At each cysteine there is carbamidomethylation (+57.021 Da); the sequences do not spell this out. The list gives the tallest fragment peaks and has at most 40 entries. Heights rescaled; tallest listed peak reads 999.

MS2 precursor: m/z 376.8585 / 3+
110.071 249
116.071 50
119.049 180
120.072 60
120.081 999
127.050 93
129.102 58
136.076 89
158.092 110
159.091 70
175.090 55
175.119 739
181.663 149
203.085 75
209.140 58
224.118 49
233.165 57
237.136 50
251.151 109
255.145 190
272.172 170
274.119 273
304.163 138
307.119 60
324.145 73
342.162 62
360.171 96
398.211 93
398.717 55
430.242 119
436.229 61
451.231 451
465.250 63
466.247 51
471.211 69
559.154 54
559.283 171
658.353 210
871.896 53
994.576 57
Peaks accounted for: 120.081 (Imm-F) | 175.119 (y1) | 110.071 (Imm-H) | 658.353 (y6) | 255.145 (y2-NH3) | 559.283 (y5) | 272.172 (y2) | 430.242 (y4) | 158.092 (y1-NH3) | 398.211 (y7^2) | 324.145 (WH internal) | 159.091 (Imm-W) | 471.211 (b3) | 209.140 (HV-CO internal) | 237.136 (HV internal)
Call: FWHVESAPR
Conf.: 99%
Other possibilities: none found
PTMs: none | Elemental formula: C53H73N15O13 | Precursor mass error: +2.2 ppm | Intensity explained: 57% | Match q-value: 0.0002 | Species: Mycobacterium tuberculosis | Precursor neutral mass: 1127.554 Da | Stretches of unproven order: F1-W2, S6-A7

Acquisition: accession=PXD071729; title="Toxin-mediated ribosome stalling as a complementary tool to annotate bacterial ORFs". The sample was obtained from Mycobacterium tuberculosis H37Rv. The protease used was trypsin. Measured on Orbitrap Eclipse.